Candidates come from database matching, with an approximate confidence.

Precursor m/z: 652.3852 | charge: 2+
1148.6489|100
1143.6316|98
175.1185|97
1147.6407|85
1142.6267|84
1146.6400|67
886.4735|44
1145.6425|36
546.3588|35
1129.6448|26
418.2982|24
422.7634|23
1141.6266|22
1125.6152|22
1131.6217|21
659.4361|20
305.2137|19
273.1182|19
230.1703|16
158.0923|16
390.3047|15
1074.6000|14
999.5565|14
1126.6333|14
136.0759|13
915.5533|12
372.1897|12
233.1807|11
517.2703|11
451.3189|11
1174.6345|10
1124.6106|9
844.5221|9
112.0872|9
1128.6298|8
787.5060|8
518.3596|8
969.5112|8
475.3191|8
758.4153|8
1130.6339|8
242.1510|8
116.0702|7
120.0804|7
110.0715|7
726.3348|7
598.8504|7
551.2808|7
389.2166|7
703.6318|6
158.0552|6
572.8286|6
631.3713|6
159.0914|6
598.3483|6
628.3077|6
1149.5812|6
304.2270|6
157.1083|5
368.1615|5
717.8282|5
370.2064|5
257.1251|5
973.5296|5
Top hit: [+304.2071]-IGALQGAVDR
ID confidence: 99%
Precursor error: -1.7 ppm | Intensity explained: 35% | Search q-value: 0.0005 | From protein: Conserved oligomeric Golgi complex subunit 5 (COG5, Q9UP83) | Residues: 138-147
Assigned peaks: {"175.1185": "y1", "389.2166": "y3", "517.2703": "y5", "758.4153": "y7", "886.4735": "y9", "418.2982": "b1", "475.3191": "b2", "546.3588": "b3", "659.4361": "b4", "787.5060": "b5", "844.5221": "b6", "915.5533": "b7", "1129.6448": "b9", "157.1083": "y1-H2O", "158.0923": "y1-NH3", "273.1182": "y2-NH3", "372.1897": "y3-NH3", "628.3077": "y6-NH3", "390.3047": "a1", "518.3596": "a3", "242.1510": "GAL internal", "257.1251": "QGA internal", "370.2064": "GALQ internal", "112.0872": "imm. R-NH3", "305.2137": "whole tag"}

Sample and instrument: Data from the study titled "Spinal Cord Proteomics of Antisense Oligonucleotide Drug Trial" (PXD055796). The biological material was derived from Homo sapiens. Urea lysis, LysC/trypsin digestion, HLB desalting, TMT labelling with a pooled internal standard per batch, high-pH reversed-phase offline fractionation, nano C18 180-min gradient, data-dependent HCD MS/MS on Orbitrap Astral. Experimental condition: run type: fraction series; material: spinal cord tissue; extract: high-pH reversed-phase peptide fraction; fraction: 86. Protein cleavage by trypsin. The measurements used Orbitrap Astral as the mass spectrometer and HCD for fragmentation.